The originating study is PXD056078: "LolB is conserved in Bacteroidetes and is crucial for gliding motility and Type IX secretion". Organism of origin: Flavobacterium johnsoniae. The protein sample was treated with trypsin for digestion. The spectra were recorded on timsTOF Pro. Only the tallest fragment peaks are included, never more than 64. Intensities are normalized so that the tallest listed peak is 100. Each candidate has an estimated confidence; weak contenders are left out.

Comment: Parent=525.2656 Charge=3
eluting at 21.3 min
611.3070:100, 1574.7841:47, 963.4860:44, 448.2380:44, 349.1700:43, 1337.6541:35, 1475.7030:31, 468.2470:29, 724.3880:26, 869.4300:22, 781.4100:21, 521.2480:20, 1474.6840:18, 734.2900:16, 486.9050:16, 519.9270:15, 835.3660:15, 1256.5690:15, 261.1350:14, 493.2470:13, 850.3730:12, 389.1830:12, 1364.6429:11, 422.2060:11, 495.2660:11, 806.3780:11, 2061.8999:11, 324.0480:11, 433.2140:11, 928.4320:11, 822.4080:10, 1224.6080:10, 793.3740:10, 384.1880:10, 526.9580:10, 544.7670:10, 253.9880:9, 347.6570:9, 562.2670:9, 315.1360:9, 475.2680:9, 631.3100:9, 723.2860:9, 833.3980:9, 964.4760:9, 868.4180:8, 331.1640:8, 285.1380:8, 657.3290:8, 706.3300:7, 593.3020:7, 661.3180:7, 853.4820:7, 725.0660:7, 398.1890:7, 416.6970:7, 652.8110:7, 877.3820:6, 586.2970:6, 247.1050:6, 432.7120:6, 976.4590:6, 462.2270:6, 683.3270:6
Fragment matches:
349.17,y3
448.24,y4
611.31,y5
724.39,y6
781.41,y7
1337.65,y12
1474.68,y13
261.14,b4++
706.33,b6
793.37,b7
963.49,b9
331.16,y3-H2O
593.30,y5-H2O
964.48,y9-H2O
416.70,b8-H2O++
Call: VHFHANSGLYVSDK
Reliability: secure
Also possible: none found
PTMs: none; Molecular formula: C71H104N20O21; Precursor error: +4.1 ppm; Intensity explained: 41%; Backbone bonds with an ion: 9 of 13; Protein: Hypothetical lipoprotein (Fjoh_4720, A5FAP7); Protein positions: 219-232; Stretches of unproven order: F3-H4, A5-N6, S12-K14